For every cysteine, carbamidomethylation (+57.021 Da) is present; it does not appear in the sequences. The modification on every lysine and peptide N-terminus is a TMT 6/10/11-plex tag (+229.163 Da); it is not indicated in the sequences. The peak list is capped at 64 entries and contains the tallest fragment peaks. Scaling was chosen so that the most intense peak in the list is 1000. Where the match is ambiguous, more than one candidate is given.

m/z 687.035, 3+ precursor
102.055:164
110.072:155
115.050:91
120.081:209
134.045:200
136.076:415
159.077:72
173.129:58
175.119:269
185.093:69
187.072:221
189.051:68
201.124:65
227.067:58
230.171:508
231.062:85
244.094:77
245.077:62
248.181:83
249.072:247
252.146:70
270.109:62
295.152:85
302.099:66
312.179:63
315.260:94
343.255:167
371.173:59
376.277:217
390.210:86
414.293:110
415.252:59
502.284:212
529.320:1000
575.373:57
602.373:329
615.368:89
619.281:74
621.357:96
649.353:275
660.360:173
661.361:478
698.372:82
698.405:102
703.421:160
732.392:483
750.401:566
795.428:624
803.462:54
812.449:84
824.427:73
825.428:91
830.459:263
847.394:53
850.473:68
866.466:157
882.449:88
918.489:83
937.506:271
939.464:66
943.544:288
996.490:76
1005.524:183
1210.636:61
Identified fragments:
mz,ion
110.072,imm. H
120.081,imm. F
175.119,y1
230.171,intact tag
295.152,y2-NH3
312.179,y2
371.173,int. PSW
415.252,b2
502.284,b3
621.357,a4
649.353,b4
698.372,y5
732.392,b5-H2O
750.401,b5
795.428,y6
866.466,y7
918.489,b7-H2O
937.506,y8
1005.524,b8-H2O
1210.636,y11
Call: ANSFTVSSVAAPSWLHR
Conf.: 0.99
Chemical formula: C90[13C]4H144N25[15N]O26; Theoretical neutral mass: 2058.0850 Da; Backbone bonds with an ion: 11 of 16; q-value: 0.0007; Species: Homo sapiens; Observed mass: 2058.083 Da

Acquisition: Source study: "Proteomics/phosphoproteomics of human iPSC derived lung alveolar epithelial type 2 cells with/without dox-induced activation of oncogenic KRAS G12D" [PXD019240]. Taxon: Homo sapiens. Sample details: strain: iPSC line with NKX2-1 GFP and SFTPC tdTomato reporters; material: iPSC-derived alveolar epithelial type 2 cells; genotype: doxycycline-inducible KRAS G12D in AAVS1; extract: whole proteome; tmt mix: doxycycline vs vehicle. Digestion: trypsin. MS used: Q Exactive HF-X. Peaks come from MaxQuant's processed lists, in which most multiply charged fragments are given as 1+.